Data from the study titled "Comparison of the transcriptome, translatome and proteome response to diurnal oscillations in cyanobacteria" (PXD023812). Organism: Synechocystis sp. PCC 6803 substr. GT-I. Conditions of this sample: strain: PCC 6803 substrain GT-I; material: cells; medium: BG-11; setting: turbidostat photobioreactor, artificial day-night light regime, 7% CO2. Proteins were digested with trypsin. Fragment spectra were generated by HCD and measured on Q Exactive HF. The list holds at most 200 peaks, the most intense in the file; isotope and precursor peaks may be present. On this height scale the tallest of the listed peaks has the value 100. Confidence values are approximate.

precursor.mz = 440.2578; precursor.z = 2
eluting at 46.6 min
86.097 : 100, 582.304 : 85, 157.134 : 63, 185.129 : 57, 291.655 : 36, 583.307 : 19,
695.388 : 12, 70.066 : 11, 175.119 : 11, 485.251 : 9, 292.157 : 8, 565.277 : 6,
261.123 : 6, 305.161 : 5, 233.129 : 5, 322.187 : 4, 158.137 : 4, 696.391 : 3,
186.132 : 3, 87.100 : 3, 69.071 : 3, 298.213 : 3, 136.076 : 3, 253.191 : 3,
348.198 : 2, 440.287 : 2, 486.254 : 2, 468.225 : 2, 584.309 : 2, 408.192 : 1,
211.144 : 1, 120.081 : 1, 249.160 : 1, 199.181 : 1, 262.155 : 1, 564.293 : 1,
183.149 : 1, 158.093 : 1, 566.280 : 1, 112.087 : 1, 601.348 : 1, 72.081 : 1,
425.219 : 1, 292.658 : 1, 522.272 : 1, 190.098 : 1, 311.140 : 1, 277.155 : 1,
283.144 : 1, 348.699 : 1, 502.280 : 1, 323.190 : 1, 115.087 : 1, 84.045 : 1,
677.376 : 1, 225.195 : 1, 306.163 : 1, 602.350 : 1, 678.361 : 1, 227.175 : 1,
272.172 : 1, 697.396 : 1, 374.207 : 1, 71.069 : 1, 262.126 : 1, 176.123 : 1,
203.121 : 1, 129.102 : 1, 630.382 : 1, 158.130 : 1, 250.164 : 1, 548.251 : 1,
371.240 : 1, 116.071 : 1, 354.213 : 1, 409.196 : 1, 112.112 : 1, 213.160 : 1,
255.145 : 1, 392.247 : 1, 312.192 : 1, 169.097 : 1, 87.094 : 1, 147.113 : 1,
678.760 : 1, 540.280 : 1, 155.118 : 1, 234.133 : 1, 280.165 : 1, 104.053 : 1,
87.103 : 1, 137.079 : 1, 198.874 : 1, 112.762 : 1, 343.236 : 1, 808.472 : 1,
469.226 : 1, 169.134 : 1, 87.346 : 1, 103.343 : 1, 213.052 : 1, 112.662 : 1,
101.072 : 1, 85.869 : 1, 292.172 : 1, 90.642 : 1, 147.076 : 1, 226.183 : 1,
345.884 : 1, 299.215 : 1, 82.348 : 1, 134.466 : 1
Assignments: 175.119: y1; 322.187: y2; 485.251: y3; 582.304: y4; 291.655: y4^2+; 695.388: y5; 348.198: y5^2+; 808.472: y6; 185.129: b2; 298.213: b3; 158.093: y1-NH3; 305.161: y2-NH3; 468.225: y3-NH3; 564.293: y4-H2O; 565.277: y4-NH3; 283.144: y4-NH3^2+; 678.361: y5-NH3; 157.134: a2; 183.149: internal IP-CO; 199.181: internal II-CO; 211.144: internal IP; 227.175: internal II; 233.129: internal PY-CO; 261.123: internal PY; 311.140: internal YF; 374.207: internal IPY; 408.192: internal PYF; 70.066: P immonium; 86.097: L/I immonium; 112.087: R-NH3 immonium; 120.081: F immonium; 136.076: Y immonium; 71.069: P immonium isotope; 87.100: L/I immonium isotope; 137.079: Y immonium isotope; 158.137: a2 isotope; 176.123: y1 isotope; 186.132: b2 isotope; 234.133: internal PY-CO isotope; 262.126: internal PY isotope; 292.157: y4^2+ isotope; 292.658: y4^2+ 2nd isotope; 299.215: b3 isotope; 306.163: y2-NH3 isotope; 323.190: y2 isotope; 348.699: y5^2+ isotope; 409.196: internal PYF isotope; 469.226: y3-NH3 isotope; 486.254: y3 isotope; 566.280: y4-NH3 isotope; 583.307: y4 isotope; 584.309: y4 2nd isotope; 696.391: y5 isotope; 697.396: y5 2nd isotope
Proposed peptide: AIIPYFR (prob. 99%)
Error: -0.4 ppm
Intensity explained: 95%
Cleavages seen: 6 of 6
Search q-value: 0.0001
Protein: Sll1033 protein (sll1033, P72756)
Location: 168-174
Protein's organism: Synechocystis sp.